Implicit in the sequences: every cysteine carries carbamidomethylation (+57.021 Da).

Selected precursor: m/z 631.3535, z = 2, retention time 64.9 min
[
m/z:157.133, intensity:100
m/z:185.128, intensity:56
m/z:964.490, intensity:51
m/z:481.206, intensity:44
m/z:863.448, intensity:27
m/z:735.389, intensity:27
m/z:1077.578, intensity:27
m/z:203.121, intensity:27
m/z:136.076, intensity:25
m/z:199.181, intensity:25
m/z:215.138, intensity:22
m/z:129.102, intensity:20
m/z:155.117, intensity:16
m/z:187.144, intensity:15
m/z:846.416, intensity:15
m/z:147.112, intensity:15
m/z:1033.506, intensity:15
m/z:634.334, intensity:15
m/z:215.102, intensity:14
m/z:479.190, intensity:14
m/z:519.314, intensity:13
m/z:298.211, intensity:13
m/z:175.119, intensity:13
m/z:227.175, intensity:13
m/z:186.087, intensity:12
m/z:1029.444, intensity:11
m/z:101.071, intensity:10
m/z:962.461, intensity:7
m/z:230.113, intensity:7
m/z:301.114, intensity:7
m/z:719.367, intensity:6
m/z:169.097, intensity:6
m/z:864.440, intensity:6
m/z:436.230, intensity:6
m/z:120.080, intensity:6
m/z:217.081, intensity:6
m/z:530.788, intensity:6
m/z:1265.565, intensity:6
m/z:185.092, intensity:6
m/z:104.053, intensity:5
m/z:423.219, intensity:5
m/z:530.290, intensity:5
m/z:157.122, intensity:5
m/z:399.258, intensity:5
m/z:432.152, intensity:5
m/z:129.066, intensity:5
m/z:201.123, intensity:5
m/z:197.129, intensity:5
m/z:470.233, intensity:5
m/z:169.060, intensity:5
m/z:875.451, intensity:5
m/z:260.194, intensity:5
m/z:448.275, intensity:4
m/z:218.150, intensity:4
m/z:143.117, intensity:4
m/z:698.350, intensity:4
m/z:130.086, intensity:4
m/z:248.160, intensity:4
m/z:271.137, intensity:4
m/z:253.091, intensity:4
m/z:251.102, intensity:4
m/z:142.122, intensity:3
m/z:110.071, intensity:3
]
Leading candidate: AILTQTDASLTK (confidence 0.99)
Modifications: none
Formula: C54H96N14O20
Intensity explained: 62%
Bonds covered: 9 of 11
Precursor neutral mass: 1260.692 Da
Cleavage: one end was not made by the enzyme
Order not shown by the fragments: A1-I2, S9-L10
Ion assignments: 101.071: Q immonium; 129.102: y1-H2O; 130.086: y1-NH3; 147.112: y1; 157.133: a2; 185.128: b2; 187.144: int. LT-CO; 197.129: int. LT-H2O; 199.181: int. IL-CO; 201.123: int. SL; 215.138: int. LT; 217.081: int. TD; 227.175: int. IL; 230.113: int. TQ; 248.160: y2; 298.211: b3; 399.258: b4; 423.219: y8-H2O++; 448.275: y4; 519.314: y5; 530.290: y10-H2O++; 530.788: y10-H2O++ 13C; 634.334: y6; 735.389: y7; 846.416: y8-NH3; 863.448: y8; 964.490: y9; 1077.578: y10

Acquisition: Digestion was done with trypsin. Fragment spectra were generated by HCD and measured on Q Exactive HF.